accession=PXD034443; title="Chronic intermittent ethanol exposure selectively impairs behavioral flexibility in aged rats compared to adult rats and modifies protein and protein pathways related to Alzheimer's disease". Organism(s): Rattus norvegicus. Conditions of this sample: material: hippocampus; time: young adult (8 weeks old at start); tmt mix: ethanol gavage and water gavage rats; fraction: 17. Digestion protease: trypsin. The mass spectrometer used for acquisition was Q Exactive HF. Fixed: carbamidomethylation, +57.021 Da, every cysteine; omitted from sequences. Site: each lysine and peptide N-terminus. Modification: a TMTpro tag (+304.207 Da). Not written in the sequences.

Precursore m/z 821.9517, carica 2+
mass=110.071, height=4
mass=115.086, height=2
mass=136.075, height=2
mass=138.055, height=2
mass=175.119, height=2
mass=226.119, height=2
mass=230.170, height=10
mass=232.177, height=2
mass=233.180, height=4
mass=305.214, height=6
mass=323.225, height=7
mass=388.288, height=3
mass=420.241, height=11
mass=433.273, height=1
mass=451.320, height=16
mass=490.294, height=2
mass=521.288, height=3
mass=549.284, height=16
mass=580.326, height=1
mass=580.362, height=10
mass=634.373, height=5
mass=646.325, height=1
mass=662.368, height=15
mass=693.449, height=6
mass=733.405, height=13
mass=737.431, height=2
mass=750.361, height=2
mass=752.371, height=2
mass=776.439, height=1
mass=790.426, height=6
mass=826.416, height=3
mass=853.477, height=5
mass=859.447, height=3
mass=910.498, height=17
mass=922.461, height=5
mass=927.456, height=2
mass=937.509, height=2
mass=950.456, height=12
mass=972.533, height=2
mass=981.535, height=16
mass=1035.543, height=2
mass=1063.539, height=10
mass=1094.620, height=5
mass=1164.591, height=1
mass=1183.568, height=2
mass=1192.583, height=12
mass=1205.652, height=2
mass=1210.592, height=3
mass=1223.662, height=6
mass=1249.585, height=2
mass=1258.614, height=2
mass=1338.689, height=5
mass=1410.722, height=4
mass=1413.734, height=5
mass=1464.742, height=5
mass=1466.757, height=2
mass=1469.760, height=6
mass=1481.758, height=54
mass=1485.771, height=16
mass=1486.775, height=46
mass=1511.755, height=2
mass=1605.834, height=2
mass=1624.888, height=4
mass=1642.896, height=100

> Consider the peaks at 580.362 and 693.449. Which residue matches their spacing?
Observed difference: 113.087. Matching residue: leucine or isoleucine (L/I). Residue mass: 113.084.

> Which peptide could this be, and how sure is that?
DEIAGCIEK
Reliability: confident, 99%

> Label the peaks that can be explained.
451.320	y1
580.362	y2
693.449	y3
853.477	y4
910.498	y5
981.535	y6
1094.620	y7
1223.662	y8
420.241	b1
549.284	b2
662.368	b3
733.405	b4
790.426	b5
950.456	b6
1063.539	b7
1192.583	b8
1205.652	y8-H2O
521.288	a2
634.373	a3
922.461	a6
1035.543	a7
1164.591	a8
1642.896	precursor
305.214	tag ion

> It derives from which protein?
26S proteasome non-ATPase regulatory subunit 8 (Psmd8, F1LMQ3), residues 272 to 280.

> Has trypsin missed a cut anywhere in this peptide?
No, none.